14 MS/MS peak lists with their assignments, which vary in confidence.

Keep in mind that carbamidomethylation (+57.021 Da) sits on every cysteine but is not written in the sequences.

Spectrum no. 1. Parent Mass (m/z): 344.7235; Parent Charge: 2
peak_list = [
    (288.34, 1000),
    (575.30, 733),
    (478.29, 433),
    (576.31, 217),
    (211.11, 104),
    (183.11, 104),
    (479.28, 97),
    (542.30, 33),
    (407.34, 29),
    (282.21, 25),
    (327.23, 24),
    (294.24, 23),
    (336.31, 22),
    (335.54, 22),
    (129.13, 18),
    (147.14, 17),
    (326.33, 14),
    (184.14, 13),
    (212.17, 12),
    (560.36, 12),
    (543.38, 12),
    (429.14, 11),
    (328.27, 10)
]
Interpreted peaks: no ion series assigned
Candidate peptides: unknown

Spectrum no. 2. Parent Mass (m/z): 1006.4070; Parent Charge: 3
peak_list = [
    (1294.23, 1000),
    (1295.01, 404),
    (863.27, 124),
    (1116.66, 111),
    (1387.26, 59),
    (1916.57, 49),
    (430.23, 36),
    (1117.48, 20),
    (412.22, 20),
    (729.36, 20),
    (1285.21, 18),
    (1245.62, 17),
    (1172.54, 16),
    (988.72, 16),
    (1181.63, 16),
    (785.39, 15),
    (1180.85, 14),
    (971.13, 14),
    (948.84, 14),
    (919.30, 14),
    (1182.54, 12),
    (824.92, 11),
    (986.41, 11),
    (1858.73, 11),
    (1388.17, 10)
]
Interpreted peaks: no ion series assigned
Candidate peptides: unassigned

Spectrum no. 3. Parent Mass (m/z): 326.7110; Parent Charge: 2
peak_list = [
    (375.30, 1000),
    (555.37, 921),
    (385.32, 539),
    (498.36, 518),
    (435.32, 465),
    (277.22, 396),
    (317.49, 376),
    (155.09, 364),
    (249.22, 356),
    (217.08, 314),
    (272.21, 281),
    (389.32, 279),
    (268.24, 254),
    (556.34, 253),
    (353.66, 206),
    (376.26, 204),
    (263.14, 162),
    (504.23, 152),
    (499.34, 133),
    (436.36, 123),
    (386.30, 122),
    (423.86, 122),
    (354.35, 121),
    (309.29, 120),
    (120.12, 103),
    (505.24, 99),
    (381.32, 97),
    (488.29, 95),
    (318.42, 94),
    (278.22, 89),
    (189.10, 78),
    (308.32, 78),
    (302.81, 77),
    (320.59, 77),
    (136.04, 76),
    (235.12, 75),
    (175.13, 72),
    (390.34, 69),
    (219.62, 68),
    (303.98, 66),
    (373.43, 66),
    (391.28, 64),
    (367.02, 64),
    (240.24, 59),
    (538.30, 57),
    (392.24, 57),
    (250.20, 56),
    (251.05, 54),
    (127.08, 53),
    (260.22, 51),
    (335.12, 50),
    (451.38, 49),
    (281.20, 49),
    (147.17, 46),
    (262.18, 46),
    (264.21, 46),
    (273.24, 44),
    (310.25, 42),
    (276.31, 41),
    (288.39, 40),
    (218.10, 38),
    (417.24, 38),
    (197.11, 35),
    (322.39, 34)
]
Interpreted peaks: no ion series assigned
Candidate peptides: no confident match

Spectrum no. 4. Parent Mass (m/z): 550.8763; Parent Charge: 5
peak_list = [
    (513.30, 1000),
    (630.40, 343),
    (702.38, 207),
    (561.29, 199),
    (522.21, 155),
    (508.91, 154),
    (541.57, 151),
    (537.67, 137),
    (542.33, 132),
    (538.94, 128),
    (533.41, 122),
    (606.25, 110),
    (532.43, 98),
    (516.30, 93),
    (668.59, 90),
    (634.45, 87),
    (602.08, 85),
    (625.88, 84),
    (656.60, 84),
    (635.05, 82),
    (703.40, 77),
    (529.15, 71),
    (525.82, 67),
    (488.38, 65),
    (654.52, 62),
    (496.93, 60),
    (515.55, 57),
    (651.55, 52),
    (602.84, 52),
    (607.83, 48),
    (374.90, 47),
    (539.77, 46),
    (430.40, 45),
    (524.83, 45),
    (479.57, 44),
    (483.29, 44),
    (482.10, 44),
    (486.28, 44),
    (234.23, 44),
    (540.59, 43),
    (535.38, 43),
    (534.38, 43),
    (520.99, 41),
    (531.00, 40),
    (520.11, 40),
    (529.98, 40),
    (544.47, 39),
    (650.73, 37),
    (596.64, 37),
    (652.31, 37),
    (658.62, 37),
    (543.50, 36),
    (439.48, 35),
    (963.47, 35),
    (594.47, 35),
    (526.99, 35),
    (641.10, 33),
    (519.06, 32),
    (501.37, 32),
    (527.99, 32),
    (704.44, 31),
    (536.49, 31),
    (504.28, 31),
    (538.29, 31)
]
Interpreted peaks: no ion series assigned
Candidate peptides: none found

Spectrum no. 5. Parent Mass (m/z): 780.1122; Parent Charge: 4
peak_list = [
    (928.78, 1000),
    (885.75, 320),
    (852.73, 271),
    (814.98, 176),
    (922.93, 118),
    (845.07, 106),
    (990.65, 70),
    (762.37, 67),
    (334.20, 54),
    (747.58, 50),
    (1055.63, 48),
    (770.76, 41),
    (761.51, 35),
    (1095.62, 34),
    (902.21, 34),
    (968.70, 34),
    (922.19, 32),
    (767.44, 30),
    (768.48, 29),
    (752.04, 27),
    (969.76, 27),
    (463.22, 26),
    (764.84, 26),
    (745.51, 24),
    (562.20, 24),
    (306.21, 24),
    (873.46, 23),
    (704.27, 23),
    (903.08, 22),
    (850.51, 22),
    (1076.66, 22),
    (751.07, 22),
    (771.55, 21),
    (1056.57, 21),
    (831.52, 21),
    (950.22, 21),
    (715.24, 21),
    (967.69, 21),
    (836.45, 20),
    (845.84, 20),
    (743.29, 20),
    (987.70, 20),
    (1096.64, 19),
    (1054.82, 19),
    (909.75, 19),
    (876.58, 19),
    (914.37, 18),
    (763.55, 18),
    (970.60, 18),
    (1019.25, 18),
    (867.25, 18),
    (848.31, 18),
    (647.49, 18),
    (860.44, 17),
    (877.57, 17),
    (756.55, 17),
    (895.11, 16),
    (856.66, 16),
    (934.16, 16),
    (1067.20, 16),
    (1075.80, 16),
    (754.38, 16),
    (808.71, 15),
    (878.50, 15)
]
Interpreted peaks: no ion series assigned
Candidate peptides: no confident match

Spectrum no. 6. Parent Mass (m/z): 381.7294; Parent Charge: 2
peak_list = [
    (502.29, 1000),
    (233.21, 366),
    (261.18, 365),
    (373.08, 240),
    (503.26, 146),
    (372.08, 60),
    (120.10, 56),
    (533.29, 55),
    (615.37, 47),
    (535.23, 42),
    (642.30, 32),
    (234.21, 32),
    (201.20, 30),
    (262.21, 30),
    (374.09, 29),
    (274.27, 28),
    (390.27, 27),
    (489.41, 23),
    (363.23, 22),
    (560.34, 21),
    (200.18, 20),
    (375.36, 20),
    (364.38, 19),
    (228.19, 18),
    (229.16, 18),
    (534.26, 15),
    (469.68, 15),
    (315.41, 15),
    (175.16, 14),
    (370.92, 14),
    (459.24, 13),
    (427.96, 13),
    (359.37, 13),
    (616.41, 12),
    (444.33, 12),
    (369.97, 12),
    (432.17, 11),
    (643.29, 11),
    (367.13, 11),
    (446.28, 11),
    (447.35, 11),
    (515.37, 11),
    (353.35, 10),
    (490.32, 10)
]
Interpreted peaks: no ion series assigned
Candidate peptides: unassigned

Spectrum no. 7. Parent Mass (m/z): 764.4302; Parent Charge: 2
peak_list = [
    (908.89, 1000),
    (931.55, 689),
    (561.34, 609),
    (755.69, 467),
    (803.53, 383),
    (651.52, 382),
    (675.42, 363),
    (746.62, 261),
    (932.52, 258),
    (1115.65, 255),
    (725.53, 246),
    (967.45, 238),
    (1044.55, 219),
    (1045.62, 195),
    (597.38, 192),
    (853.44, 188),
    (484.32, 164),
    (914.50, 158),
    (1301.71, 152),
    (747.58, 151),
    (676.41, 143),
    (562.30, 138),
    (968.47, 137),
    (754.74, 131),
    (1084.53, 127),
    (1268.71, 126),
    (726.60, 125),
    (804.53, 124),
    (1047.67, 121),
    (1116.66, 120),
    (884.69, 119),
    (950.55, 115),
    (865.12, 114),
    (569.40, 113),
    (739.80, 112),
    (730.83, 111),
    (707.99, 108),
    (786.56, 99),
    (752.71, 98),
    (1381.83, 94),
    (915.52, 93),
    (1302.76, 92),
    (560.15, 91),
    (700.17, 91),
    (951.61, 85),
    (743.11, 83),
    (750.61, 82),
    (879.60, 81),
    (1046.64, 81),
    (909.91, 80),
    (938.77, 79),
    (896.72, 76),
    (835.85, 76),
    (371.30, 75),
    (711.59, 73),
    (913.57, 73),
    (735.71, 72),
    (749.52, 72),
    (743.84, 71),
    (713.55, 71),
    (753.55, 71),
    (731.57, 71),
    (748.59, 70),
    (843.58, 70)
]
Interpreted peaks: no ion series assigned
Candidate peptides: no peptide assigned

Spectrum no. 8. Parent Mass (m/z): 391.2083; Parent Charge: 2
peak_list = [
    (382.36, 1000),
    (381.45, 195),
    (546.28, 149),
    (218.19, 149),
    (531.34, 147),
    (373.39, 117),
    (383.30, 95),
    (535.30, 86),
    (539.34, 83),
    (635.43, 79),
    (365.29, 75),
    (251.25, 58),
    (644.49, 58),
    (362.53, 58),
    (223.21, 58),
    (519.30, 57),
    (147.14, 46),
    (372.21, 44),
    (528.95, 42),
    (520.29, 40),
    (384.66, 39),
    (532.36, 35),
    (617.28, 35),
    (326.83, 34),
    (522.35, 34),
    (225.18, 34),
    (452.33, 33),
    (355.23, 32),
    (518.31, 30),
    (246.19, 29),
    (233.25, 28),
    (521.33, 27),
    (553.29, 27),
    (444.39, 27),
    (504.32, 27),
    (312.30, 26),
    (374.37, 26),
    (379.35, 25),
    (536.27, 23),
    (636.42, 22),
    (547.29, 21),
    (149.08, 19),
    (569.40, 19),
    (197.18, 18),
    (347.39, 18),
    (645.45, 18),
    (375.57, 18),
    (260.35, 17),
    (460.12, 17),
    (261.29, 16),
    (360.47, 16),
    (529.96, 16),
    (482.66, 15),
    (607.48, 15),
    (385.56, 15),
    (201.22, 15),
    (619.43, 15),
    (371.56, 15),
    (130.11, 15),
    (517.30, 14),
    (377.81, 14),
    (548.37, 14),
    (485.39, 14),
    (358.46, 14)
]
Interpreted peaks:
147.14 → y1
218.19 → y2
225.18 → b2-18
312.30 → b3-18
382.36 → prec-18^2
452.33 → y4
522.35 → y5-17
539.34 → y5
546.28 → b5-18
547.29 → b5-18 M+1
617.28 → b6-18
Candidate peptides:
#1 ELSAYAK	confident
Mods: none
Order not shown by the fragments: E1-L2, A4-Y5

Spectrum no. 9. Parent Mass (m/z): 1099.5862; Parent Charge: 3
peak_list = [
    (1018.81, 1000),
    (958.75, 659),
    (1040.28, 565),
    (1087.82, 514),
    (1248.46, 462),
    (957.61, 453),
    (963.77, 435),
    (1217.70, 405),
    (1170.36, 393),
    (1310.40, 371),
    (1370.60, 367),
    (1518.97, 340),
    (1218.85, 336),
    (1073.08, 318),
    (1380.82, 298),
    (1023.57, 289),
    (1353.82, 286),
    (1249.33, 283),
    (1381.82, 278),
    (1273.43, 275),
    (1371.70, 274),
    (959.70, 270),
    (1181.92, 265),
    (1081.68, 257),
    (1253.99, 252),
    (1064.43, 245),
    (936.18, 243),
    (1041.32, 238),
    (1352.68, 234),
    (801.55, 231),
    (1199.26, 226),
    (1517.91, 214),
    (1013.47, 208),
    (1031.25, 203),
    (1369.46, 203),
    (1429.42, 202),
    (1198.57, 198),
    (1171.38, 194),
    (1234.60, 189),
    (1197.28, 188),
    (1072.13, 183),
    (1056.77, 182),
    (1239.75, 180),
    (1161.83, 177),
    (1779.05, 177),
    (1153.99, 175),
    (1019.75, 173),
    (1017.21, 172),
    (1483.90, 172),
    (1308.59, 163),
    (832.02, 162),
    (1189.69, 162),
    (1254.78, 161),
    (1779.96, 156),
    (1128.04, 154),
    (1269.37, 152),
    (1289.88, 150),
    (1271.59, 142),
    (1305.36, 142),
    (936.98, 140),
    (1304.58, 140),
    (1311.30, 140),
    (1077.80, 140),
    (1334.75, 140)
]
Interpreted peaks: no ion series assigned
Candidate peptides: no confident match

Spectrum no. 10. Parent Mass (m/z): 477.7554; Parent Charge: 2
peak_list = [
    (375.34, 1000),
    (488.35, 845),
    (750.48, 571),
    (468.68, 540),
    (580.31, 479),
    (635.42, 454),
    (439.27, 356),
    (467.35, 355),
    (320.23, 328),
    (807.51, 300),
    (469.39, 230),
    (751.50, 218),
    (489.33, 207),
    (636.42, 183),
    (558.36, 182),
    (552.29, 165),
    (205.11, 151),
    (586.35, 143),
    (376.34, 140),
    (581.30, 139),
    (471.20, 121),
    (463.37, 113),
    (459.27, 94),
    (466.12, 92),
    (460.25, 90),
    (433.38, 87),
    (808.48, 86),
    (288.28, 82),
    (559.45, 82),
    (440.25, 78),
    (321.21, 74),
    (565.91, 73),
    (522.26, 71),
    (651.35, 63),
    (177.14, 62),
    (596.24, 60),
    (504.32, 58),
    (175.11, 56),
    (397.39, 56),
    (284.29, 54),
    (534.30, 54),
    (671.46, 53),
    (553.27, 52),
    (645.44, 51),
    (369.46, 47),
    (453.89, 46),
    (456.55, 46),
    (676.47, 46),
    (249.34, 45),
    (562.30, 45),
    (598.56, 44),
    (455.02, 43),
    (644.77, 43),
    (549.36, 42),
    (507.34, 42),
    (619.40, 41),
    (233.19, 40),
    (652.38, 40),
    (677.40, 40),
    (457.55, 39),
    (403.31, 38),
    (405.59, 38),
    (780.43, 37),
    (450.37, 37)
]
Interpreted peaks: no ion series assigned
Candidate peptides: not identified

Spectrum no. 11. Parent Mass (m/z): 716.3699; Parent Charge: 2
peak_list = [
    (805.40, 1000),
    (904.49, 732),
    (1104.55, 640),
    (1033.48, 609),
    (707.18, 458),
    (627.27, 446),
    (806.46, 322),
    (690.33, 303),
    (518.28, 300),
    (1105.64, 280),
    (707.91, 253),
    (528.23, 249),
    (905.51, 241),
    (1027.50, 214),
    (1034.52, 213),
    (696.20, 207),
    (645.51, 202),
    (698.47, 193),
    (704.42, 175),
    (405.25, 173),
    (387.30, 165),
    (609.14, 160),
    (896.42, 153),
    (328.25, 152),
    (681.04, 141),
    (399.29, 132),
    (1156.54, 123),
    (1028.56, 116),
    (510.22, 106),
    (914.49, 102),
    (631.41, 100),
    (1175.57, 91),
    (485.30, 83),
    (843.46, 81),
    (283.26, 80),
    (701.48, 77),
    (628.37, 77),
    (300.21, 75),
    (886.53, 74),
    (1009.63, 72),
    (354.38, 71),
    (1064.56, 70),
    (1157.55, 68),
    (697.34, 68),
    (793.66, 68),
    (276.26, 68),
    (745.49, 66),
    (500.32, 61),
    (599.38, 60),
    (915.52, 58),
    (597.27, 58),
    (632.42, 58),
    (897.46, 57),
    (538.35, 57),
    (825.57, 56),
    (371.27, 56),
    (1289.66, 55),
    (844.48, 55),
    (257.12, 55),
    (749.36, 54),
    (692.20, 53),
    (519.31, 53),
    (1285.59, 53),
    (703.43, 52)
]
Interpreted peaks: no ion series assigned
Candidate peptides: no reliable match

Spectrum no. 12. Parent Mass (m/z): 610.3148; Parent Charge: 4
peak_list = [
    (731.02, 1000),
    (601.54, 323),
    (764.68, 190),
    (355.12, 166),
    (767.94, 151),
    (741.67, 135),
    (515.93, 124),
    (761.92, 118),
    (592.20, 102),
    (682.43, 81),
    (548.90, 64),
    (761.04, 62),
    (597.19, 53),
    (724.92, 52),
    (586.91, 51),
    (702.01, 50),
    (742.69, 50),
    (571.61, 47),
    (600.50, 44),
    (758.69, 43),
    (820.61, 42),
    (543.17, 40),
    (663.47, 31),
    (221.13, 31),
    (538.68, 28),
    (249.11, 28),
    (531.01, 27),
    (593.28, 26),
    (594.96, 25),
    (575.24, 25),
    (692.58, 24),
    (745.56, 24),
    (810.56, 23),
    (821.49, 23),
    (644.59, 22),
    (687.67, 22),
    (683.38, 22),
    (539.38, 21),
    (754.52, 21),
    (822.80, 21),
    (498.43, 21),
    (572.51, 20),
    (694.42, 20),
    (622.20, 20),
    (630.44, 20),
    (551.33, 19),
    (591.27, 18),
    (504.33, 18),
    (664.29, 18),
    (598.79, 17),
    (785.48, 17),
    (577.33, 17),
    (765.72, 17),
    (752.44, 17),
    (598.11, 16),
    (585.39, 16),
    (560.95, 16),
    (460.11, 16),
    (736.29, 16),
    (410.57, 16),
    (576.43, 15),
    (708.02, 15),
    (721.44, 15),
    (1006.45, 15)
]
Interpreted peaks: no ion series assigned
Candidate peptides: unknown

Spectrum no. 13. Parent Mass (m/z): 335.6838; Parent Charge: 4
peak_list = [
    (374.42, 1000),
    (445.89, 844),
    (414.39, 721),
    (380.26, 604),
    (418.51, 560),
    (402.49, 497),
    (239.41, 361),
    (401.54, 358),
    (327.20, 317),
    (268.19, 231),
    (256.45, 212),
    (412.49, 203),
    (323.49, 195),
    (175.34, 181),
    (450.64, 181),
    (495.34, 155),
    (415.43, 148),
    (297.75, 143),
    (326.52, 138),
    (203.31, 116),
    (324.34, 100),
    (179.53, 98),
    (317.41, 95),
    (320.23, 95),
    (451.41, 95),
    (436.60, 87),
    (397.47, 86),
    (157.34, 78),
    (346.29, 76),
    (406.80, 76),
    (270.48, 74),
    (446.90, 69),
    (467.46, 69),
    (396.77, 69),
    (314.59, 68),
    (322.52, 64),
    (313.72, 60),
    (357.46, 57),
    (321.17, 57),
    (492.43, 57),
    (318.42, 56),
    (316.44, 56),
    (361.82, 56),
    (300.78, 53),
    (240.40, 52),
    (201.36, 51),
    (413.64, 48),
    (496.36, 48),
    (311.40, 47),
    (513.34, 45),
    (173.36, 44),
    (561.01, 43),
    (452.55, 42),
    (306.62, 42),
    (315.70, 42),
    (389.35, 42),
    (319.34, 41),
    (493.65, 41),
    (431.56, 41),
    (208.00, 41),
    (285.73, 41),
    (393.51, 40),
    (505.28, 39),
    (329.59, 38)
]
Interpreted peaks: no ion series assigned
Candidate peptides: no peptide assigned

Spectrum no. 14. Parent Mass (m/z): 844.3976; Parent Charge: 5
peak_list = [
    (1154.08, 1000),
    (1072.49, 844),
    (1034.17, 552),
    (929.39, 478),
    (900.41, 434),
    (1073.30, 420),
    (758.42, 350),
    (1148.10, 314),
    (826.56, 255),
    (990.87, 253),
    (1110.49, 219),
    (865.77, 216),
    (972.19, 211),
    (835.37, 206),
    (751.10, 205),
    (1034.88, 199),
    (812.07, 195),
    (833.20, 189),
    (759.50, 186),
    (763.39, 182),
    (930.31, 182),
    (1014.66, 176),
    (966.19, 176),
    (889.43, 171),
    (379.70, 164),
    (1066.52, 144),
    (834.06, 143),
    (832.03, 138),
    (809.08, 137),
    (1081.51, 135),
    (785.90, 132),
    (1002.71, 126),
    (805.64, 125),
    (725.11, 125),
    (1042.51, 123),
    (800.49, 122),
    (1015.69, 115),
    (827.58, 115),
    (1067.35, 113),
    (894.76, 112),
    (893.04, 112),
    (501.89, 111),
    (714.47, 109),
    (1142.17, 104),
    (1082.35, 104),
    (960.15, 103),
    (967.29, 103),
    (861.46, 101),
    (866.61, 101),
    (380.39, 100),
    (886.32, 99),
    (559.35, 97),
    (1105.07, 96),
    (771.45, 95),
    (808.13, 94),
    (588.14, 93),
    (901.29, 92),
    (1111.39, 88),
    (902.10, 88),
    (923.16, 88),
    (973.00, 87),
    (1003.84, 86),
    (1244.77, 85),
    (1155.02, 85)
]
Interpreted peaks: no ion series assigned
Candidate peptides: no confident match

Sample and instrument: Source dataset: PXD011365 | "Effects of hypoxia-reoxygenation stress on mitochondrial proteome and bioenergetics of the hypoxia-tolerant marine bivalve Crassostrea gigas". Taxonomy: Magallana gigas. The proteins underwent trypsin digestion. Fragment tolerance: 0.5 m/z.